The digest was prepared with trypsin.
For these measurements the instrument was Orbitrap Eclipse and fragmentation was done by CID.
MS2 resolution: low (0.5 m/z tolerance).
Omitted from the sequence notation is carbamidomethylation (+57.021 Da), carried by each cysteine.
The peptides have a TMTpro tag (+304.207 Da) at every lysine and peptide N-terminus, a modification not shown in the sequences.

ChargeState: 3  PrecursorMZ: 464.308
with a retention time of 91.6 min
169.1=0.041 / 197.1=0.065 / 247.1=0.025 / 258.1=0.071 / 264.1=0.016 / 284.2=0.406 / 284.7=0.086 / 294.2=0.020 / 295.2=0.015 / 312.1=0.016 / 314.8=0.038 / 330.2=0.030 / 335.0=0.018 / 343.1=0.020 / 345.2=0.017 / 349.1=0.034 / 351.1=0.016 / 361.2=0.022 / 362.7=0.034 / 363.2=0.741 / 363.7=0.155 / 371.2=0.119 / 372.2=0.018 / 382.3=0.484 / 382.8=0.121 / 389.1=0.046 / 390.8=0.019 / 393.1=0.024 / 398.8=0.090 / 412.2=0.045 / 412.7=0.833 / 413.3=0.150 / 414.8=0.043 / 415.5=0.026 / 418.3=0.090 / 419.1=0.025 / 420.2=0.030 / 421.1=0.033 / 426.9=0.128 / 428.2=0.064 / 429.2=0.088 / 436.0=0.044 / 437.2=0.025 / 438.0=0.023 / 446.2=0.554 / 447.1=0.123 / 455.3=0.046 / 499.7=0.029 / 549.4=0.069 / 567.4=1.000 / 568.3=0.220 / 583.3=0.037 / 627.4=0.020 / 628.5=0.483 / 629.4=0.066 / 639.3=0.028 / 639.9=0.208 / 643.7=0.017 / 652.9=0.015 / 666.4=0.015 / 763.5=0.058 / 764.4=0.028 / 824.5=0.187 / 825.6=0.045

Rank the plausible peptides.
LPLPVPVPVR
Probability correct: 99%
Also possible: none close

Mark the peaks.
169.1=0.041 ? / 197.1=0.065 ? / 247.1=0.025 ? / 258.1=0.071 ? / 264.1=0.016 ? / 284.2=0.406 y5++ / 284.7=0.086 ? / 294.2=0.020 ? / 295.2=0.015 ? / 312.1=0.016 ? / 314.8=0.038 ? / 330.2=0.030 ? / 335.0=0.018 ? / 343.1=0.020 ? / 345.2=0.017 ? / 349.1=0.034 ? / 351.1=0.016 ? / 361.2=0.022 ? / 362.7=0.034 ? / 363.2=0.741 ? / 363.7=0.155 ? / 371.2=0.119 y3 / 372.2=0.018 y3 13C / 382.3=0.484 y7++ / 382.8=0.121 ? / 389.1=0.046 ? / 390.8=0.019 ? / 393.1=0.024 ? / 398.8=0.090 ? / 412.2=0.045 ? / 412.7=0.833 b5++ / 413.3=0.150 ? / 414.8=0.043 ? / 415.5=0.026 ? / 418.3=0.090 b1 / 419.1=0.025 ? / 420.2=0.030 ? / 421.1=0.033 ? / 426.9=0.128 ? / 428.2=0.064 ? / 429.2=0.088 ? / 436.0=0.044 ? / 437.2=0.025 ? / 438.0=0.023 ? / 446.2=0.554 ? / 447.1=0.123 ? / 455.3=0.046 ? / 499.7=0.029 ? / 549.4=0.069 ? / 567.4=1.000 y5 / 568.3=0.220 y5 13C / 583.3=0.037 ? / 627.4=0.020 ? / 628.5=0.483 b3 / 629.4=0.066 b3 13C / 639.3=0.028 ? / 639.9=0.208 ? / 643.7=0.017 ? / 652.9=0.015 ? / 666.4=0.015 y6 / 763.5=0.058 y7 / 764.4=0.028 y7 13C / 824.5=0.187 b5 / 825.6=0.045 b5 13C

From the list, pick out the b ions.
b1, b3 and b5.

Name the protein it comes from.
Aminoglycoside phosphotransferase (KY5_6415c, A0A291QJ02), residues 71 to 80.